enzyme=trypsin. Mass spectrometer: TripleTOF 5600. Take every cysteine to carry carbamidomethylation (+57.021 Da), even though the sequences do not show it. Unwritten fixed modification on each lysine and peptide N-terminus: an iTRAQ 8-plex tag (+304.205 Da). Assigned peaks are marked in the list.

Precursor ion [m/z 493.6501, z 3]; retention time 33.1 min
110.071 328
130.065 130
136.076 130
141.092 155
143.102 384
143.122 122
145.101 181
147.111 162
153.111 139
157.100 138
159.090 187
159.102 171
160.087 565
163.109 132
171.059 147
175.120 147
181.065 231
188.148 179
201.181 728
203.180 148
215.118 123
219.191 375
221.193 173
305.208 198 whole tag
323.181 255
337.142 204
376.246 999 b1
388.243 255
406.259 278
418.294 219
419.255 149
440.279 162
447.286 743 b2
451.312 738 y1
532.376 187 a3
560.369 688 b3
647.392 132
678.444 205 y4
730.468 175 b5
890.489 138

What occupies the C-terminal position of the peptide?
Lysine, written K.

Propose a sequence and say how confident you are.
- AALLGAGGLK (0.98)

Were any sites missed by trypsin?
Missed sites: 0.

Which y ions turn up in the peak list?
y1 and y4.